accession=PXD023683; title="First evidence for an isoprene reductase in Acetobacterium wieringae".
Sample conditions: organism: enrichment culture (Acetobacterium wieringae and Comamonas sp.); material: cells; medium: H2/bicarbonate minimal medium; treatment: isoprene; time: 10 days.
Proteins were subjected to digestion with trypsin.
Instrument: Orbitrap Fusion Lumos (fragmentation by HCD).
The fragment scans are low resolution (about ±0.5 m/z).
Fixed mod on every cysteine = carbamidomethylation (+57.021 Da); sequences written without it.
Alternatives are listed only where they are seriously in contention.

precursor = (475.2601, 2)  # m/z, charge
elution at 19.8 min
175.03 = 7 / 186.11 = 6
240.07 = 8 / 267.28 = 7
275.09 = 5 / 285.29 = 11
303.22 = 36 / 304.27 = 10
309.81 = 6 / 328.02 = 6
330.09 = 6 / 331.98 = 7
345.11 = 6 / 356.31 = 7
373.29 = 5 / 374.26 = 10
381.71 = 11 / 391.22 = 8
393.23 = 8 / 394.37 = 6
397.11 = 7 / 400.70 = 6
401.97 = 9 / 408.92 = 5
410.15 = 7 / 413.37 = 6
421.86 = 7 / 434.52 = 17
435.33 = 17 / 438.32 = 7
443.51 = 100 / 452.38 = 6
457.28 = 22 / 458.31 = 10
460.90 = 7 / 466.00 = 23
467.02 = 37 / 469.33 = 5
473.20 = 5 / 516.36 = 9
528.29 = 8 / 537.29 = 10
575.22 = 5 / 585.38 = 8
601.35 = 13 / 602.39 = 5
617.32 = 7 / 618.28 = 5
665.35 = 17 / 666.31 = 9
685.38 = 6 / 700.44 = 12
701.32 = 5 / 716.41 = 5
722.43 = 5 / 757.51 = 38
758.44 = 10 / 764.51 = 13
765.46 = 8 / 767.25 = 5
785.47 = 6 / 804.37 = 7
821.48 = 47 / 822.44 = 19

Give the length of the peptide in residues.
It has 10 residues.

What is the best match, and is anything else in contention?
KGVGAVM(ox)GSK
Estimated confidence: high, 99%

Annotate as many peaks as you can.
186.11: b2, 267.28: b3-H2O, 285.29: b3, 413.37: b5, 438.32: y4, 537.29: y5, 665.35: y7, 666.31: y7 iso1, 716.41: b8, 764.51: y8, 765.46: y8 iso1, 785.47: b9-H2O, 821.48: y9, 822.44: y9 iso1